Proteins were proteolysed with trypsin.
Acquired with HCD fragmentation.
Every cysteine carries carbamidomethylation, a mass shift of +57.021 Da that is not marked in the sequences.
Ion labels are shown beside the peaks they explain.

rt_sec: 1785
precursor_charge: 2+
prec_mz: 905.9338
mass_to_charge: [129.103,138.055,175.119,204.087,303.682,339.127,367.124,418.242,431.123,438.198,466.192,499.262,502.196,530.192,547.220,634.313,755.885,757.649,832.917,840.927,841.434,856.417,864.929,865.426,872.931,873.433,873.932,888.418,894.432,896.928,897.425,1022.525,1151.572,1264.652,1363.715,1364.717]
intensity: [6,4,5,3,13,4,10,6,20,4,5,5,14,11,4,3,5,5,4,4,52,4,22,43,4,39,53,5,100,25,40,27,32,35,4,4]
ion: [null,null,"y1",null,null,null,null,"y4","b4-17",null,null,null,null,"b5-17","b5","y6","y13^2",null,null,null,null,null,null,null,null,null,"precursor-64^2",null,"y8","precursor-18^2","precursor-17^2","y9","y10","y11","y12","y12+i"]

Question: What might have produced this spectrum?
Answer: QGDM(ox)VLEKPYSEATAR (0.99)

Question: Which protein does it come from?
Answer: Mitochondrial inner membrane m-AAA protease component AFG3L2 (AFG3L2, Q9Y4W6, Homo sapiens), residues 680 to 695.